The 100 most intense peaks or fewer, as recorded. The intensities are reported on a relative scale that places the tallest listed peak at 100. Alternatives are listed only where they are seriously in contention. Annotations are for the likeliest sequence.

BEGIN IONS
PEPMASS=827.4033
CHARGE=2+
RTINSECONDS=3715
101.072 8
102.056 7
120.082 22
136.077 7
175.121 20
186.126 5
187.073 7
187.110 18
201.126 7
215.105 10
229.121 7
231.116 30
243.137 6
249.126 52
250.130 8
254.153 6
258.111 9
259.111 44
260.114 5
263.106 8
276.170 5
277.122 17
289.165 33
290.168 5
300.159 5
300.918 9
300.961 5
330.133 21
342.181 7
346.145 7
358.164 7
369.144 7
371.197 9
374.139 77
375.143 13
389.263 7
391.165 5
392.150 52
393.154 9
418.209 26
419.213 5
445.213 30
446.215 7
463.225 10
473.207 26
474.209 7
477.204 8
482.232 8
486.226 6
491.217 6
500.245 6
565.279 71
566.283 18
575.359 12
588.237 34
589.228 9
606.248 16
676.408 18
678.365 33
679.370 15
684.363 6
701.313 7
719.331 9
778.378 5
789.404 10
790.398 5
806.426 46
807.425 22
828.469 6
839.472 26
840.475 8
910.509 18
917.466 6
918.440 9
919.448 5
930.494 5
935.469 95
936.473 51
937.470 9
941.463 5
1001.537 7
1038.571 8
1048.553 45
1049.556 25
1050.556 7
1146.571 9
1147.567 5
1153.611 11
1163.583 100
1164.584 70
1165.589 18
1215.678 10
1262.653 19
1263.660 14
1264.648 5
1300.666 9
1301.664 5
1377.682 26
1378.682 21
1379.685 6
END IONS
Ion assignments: 101.072 imm Q, 102.056 a1, 120.082 imm F, 175.121 y1, 187.110 int(DV-CO), 201.126 int(DI-CO), 215.105 int(DV), 229.121 int(DI), 243.137 int(IE), 249.126 a2, 250.130 a2 13C, 259.111 b2-H2O, 260.114 b2-H2O 13C, 263.106 int(FD), 277.122 b2, 289.165 y2, 290.168 y2 13C, 330.133 int(DVD), 358.164 int(DIE), 371.197 int(IEQ), 374.139 b3-H2O, 375.143 b3-H2O 13C, 391.165 int(FEN), 392.150 b3, 393.154 b3 13C, 418.209 y3, 419.213 y3 13C, 463.225 a4, 473.207 b4-H2O, 474.209 b4-H2O 13C, 477.204 int(FDVD), 486.226 int(DIEQ), 491.217 b4, 565.279 y4, 566.283 y4 13C, 588.237 b5-H2O, 606.248 b5, 678.365 y5, 679.370 y5 13C, 719.331 b6, 789.404 y6-NH3, 806.426 y6, 807.425 y6 13C, 917.466 y7-H2O, 918.440 y7-NH3, 919.448 y7-NH3 13C, 935.469 y7, 936.473 y7 13C, 937.470 y7 13C2, 1048.553 y8, 1049.556 y8 13C, 1050.556 y8 13C2, 1163.583 y9, 1164.584 y9 13C, 1165.589 y9 13C2, 1262.653 y10, 1263.660 y10 13C, 1377.682 y11, 1378.682 y11 13C, 1379.685 y11 13C2
Interpretation: EFDVDIEQIFENR
Assignment confidence: 99%
Molecular formula: C73H108N18O26
Explained intensity: 79%
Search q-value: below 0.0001
Protein match: Type-2 restriction enzyme (KII88_03930, A0AB35FYT8)
Position in protein: 199-211
Neutral mass: 1652.792 Da
Residues the ladder does not order: E1-F2
Probably co-isolated: EAGELLAAEGIQFDQAYTSVLTR (3+), giving 258.111 b3, 276.170 y2, 575.359 y5, 676.408 y6, 684.363 b7, 839.472 y7, 910.509 y8, 941.463 b10, 1038.571 y9, 1300.666 y11

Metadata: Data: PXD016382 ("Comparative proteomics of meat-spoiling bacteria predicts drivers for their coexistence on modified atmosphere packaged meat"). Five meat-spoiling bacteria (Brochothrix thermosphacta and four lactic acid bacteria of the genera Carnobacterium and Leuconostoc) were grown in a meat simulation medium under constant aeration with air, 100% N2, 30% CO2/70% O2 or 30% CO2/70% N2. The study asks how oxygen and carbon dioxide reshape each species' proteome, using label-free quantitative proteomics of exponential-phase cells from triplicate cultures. The sample: material: bacterial cells; medium: meat simulation medium; time: exponential growth phase. Protease for the digest: trypsin. Instrument and fragmentation method: Q Exactive HF-X, HCD.